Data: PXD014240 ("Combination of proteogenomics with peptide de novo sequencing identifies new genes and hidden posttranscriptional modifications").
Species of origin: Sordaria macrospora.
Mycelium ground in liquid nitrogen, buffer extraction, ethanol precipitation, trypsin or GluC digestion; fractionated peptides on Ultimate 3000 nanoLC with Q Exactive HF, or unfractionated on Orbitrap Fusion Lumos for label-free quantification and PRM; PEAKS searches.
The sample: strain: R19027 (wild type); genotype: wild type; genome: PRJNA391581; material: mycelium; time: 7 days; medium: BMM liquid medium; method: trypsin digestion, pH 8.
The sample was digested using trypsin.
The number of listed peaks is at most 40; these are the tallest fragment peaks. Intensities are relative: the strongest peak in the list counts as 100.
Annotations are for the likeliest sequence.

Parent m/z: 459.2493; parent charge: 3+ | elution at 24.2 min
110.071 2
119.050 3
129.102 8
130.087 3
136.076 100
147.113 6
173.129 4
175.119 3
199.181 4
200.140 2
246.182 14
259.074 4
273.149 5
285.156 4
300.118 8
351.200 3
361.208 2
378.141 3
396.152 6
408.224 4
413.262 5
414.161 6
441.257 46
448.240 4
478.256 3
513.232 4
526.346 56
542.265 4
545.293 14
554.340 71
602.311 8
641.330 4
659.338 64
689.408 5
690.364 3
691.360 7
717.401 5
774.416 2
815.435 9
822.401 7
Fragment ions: y1 147.113, y2 246.182, y3 361.208, y4 448.240, y5 545.293, y5^2 273.149, y6 602.311, y7 659.338, y8 822.401, b4 441.257, b5 554.340, b6 717.401, y1-H2O 129.102, y1-NH3 130.087, y7-H2O 641.330, a4 413.262, a5 526.346, a6 689.408, int. LGN 285.156, int. PSD 300.118, Imm-Y 136.076
Putative peptide: RLGNLYGGPSDVK - very high, 99%
Modified residues: none
Formula: C60H98N18O19
Calculated mass: 1374.7256 Da
Mass error: +0.4 ppm
Explained intensity: 85%
Bonds covered: 9 of 12
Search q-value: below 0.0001
Protein match: cAMP-dependent protein kinase (SMACR_07080, A0A8S8ZHK5)
Residues: 461-473
Species: Sordaria macrospora
Measured neutral mass: 1374.726 Da
Order taken from the database: R1-N4